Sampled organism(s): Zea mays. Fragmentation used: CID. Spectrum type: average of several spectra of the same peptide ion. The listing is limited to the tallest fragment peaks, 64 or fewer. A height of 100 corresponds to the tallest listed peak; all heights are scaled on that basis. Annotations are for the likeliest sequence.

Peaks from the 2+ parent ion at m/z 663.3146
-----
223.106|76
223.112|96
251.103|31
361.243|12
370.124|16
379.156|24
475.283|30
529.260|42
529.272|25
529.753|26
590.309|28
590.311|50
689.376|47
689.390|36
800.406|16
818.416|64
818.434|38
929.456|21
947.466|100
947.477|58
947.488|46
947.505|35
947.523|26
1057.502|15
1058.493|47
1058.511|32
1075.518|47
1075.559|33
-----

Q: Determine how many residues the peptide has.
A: It contains 11 residues.

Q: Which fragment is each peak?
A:
y3 +LTK: 361.243
y4 +N: 475.283
y5 +D: 590.311
y6 +V: 689.376
y7 +E: 818.434
y8 +E: 947.466
y9 +Q: 1075.518
b2 +SY: 251.103
b3 +Q: 379.156
y7-H2O: 800.406
y8-H2O: 929.456
y9-H2O: 1057.502
y9-NH3: 1058.493
y9-H2O++: 529.260
y9-NH3++: 529.753
a2: 223.106

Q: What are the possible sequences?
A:
#1 SYQEEVDNLTK (prob. 99%)

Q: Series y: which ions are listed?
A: y3, y4, y5, y6, y7, y8 and y9.

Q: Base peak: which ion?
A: It is y8 at m/z 947.466: the last 8 residues (EEVDNLTK), charge 1+.

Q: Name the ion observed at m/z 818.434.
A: The ion at m/z 818.434 is y7, corresponding to the last 7 residues (EVDNLTK), charge 1+.